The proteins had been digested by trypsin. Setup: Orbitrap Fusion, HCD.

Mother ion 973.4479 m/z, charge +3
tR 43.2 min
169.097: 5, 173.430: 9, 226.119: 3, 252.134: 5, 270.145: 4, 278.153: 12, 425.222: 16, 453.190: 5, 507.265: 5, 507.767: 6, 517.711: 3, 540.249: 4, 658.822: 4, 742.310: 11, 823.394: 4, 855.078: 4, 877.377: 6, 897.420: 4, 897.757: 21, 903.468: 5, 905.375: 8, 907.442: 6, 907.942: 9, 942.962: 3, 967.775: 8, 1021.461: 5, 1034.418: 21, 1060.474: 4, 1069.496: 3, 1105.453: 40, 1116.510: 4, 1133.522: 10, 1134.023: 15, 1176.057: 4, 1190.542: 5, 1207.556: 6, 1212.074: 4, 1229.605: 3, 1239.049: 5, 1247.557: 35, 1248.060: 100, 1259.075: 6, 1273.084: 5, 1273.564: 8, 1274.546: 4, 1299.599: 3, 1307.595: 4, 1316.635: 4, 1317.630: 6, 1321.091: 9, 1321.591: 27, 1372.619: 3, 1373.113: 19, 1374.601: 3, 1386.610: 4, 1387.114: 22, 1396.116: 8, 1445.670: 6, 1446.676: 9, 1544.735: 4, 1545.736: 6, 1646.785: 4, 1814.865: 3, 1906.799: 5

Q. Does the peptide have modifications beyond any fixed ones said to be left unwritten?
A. Yes, it bears acetylation on the N-terminus.

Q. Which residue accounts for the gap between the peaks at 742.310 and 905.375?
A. Measured gap 163.065 versus residue mass 163.063: a match to tyrosine (Y).

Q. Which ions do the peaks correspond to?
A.
b22^2 iso1	1248.060
b9	1105.453
b22^2	1247.557
b23^2 iso1	1321.591
b8	1034.418
y3	425.222
y2	278.153
b6	742.310
b23^2	1321.091
y16^2 iso1	907.942
y12 iso1	1446.676
precursor-NH3^3	967.775
b7	905.375
y11 iso1	1317.630
y16^2	907.442
a7	877.377
y12	1445.670
y8^2 iso1	507.767
y13 iso1	1545.736
y8^2	507.265
b7^2	453.190
b22-NH3^2	1239.049
internal PAT-H2O	252.134
y4	540.249
b24^2	1386.610
y13	1544.735
y14^2	823.394
internal PAT	270.145
y11	1316.635
b20^2	1116.510
y11^2	658.822
y23^3	897.420
y10	1229.605
y11-NH3	1299.599
b12	1374.601
b8^2	517.711
y17^2	942.962

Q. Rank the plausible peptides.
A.
  [Acetyl]-ADERNNYEAPATVESTDRGLFDFMK - 0.99